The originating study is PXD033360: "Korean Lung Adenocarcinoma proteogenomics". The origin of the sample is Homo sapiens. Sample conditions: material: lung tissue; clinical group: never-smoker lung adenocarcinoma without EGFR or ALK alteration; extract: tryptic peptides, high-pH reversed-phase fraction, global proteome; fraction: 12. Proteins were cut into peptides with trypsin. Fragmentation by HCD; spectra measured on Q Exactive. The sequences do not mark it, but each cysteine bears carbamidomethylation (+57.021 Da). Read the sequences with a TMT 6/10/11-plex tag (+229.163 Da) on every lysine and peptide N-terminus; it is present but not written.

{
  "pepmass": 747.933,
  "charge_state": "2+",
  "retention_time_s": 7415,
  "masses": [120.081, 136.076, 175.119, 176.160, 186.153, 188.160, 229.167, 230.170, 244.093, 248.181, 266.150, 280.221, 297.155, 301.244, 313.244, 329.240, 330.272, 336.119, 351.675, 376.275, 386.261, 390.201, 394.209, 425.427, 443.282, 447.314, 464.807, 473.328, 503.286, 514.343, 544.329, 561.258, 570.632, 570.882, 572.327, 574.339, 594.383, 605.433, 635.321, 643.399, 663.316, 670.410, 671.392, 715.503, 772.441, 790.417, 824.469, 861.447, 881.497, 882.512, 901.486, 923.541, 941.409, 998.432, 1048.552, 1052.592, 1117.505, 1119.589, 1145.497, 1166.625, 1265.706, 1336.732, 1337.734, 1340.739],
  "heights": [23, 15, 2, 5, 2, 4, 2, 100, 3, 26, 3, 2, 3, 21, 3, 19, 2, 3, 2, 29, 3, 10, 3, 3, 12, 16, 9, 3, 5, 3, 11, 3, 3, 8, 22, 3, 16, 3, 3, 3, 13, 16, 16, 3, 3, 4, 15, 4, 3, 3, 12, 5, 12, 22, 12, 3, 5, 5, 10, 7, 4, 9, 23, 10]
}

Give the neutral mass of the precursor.
Neutral mass = 2 × (m/z − 1.00728) = 1493.851 Da.

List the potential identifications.
VNEVTEFAK
Confidence: almost certain, 99%

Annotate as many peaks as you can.
120.081 -> immonium F | 230.170 -> whole tag | 301.244 -> a1 | 329.240 -> b1 | 376.275 -> y1 | 443.282 -> b2 | 447.314 -> y2 | 544.329 -> a3 | 572.327 -> b3 | 594.383 -> y3 | 643.399 -> a4 | 671.392 -> b4 | 772.441 -> b5 | 824.469 -> y5 | 901.486 -> b6 | 923.541 -> y6 | 1048.552 -> b7 | 1052.592 -> y7 | 1119.589 -> b8 | 1166.625 -> y8

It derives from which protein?
Albumin (ALB, P02768), residues 67 to 75.